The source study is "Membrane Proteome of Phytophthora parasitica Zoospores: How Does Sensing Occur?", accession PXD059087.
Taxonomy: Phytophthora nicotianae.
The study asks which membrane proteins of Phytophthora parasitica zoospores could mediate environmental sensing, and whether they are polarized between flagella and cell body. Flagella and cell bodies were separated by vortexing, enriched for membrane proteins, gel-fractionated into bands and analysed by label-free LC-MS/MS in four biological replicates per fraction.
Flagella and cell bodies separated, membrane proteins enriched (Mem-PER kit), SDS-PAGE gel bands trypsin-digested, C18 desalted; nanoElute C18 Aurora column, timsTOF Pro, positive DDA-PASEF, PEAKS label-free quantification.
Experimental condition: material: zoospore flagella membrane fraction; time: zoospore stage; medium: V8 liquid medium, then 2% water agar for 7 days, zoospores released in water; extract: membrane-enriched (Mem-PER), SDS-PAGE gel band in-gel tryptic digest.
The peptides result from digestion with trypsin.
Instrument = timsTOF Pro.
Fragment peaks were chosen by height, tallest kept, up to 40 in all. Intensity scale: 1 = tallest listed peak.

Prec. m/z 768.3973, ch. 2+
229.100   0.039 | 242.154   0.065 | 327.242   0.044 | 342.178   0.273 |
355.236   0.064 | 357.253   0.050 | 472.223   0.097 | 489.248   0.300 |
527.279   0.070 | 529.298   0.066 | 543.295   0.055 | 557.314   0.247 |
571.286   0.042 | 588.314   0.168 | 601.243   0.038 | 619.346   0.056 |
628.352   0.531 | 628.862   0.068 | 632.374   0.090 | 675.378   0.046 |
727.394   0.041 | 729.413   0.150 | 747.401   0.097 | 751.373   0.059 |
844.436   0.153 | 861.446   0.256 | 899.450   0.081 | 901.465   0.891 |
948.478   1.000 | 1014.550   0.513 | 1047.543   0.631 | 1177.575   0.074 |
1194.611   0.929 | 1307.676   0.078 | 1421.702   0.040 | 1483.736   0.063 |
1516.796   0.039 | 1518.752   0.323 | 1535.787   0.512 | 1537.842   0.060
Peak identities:
y6 632.374
y7 747.401
y8 861.446
y9 948.478
y10 1047.543
y11 1194.611
b3 342.178
b4 489.248
b5 588.314
y11-17 1177.575
b4-17 472.223
b5-17 571.286
prec 1535.787
Putative peptide: NNIFVSNDTATALR
Assignment confidence: 99%
Mods: none | Bonds covered: 6 of 13 | Measured neutral mass: 1534.780 Da | Order not fixed by the main ion series: N1-I3, T9-R14